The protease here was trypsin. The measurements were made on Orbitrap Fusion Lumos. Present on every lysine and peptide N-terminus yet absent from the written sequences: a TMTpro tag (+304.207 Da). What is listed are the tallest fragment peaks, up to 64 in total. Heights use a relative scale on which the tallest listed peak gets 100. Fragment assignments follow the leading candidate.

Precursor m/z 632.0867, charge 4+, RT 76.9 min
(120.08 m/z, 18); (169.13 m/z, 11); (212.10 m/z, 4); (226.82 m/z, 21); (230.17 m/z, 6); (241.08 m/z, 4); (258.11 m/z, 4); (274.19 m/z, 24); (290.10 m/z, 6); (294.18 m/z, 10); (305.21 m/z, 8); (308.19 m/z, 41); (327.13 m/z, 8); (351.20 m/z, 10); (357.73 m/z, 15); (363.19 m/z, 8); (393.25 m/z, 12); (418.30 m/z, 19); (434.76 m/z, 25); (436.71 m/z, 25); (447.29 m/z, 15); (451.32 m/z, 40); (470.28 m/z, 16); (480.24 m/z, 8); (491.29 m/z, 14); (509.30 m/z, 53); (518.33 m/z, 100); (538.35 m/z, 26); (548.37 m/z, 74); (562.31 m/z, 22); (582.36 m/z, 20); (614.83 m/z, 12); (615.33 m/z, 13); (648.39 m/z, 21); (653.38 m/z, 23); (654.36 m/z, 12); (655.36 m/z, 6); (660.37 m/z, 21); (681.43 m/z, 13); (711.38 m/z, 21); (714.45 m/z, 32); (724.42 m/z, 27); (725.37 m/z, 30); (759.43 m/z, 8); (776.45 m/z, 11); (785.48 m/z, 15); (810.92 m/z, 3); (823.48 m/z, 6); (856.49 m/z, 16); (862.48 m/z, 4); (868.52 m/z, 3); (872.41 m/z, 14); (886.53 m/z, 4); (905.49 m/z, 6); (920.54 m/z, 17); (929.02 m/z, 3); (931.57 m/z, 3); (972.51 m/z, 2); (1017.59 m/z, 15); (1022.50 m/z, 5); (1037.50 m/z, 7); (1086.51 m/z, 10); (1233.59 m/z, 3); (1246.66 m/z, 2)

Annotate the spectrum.
305.21 -> tag ion, 418.30 -> b1, 451.32 -> y1, 582.36 -> y2, 648.39 -> b3, 681.43 -> y3, 711.38 -> y9 2+, 776.45 -> b4, 810.92 -> y11 2+, 905.49 -> b5, 931.57 -> y5

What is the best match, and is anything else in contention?
ITEQEAQEM(+15.99)VDHLVMK
Certainty: secure, 99%
Alternatives: none close
Looks chimeric with: AAAPVATASSDIFPPVADSK, charge 4, m/z 631.60; its peaks: 447.29 -> b2, 518.33 -> b3, 538.35 -> y2, 653.38 -> y3, 714.45 -> b5, 724.42 -> y4, 785.48 -> b6, 823.48 -> y5, 886.53 -> b7, 920.54 -> y6, 1017.59 -> y7, 1246.66 -> b11